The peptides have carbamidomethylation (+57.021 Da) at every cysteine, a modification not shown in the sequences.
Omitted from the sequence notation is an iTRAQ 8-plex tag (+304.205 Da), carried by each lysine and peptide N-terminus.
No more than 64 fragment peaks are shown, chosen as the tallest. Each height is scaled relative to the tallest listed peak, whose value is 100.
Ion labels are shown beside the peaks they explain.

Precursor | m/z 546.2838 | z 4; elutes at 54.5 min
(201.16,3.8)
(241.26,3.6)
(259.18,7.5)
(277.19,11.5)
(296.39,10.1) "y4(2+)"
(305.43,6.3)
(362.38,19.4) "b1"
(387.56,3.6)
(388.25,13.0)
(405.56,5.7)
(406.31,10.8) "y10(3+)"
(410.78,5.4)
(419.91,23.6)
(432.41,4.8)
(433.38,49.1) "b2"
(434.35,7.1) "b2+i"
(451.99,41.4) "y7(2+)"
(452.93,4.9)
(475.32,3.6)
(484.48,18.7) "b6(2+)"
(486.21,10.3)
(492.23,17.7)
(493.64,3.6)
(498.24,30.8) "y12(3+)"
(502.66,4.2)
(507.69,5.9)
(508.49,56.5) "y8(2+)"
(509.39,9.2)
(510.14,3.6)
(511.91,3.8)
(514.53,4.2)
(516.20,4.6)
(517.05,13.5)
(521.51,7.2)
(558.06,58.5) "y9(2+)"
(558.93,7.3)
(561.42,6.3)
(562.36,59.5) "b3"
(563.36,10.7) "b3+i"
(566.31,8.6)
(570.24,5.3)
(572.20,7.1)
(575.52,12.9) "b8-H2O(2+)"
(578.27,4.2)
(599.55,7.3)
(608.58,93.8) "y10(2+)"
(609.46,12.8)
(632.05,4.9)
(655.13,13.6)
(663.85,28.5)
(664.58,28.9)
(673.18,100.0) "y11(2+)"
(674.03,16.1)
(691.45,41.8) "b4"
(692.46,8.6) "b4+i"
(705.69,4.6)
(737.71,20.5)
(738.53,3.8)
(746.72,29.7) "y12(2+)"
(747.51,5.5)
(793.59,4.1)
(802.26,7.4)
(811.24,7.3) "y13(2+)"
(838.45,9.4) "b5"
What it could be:
* GAEEM(+15.99)ETVIPVDIM(+15.99)RR (0.99)
Mass error: -0.7 ppm; Order not fixed by the main ion series: P10-D12, I13-R16

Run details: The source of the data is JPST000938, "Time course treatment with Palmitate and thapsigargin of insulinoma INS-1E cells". Origin (species): Rattus rattus. Sample conditions: material: INS-1E insulinoma cells; strain: INS-1E. Cleavage enzyme: trypsin. The measurements used LTQ Orbitrap Velos as the mass spectrometer and CID for fragmentation. Fragments were measured at unit resolution, so match them within 0.5 m/z.